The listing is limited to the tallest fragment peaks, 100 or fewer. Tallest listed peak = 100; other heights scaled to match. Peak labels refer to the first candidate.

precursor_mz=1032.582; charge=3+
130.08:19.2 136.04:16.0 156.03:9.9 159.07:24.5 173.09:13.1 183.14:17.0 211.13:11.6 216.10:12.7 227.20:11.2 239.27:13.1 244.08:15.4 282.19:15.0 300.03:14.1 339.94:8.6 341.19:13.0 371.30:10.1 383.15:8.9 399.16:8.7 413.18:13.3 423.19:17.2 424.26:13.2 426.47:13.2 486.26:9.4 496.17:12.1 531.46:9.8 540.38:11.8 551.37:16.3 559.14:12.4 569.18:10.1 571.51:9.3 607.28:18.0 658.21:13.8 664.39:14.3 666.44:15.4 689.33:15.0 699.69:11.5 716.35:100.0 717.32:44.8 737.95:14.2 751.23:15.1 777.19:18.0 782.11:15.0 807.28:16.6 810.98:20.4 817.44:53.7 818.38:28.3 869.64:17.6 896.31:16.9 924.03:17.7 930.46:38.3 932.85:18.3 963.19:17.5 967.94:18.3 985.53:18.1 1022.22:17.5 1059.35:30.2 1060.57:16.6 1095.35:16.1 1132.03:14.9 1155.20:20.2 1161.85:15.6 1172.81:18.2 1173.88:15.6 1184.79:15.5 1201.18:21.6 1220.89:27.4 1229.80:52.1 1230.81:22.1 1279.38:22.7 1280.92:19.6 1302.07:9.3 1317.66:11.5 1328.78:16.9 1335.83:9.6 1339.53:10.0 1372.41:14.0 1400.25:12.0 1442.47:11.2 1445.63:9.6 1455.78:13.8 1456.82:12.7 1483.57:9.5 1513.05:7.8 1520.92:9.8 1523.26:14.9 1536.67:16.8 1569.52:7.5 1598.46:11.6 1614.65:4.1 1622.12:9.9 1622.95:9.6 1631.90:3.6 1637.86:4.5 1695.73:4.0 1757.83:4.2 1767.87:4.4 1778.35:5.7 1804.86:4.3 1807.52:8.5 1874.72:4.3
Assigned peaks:
159.07 → a2
423.19 → y3
551.37 → b6-H2O
569.18 → b6
664.39 → b7-H2O
716.35 → y6
717.32 → y6 13C
817.44 → y7
818.38 → y7 13C
930.46 → y8
1059.35 → y9
1095.35 → y20++
1172.81 → y10
1173.88 → y10 13C
1220.89 → b12
1229.80 → y11
1230.81 → y11 13C
1317.66 → b13
1328.78 → y12
1455.78 → y27++
1631.90 → y15
1767.87 → b17
Suggested sequence: SVPIATLKPSILPM[Oxidation]ATMVGIELTPPVTFR
Match probability: 65%
Could also be: SVPIATLKPSILPMATM[Oxidation]VGIELTPPVTFR (35%)
Measured neutral mass: 3094.724 Da

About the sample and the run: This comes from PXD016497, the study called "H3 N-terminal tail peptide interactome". Taxon: Xenopus laevis. Sample details: material: egg extract; extract: biotinylated H3.3 N-terminal tail peptide pull-down, streptavidin beads. Peptides were produced with trypsin as the protease. Setup: Orbitrap Fusion, HCD. Fragments were measured at unit resolution, so match them within 0.5 m/z.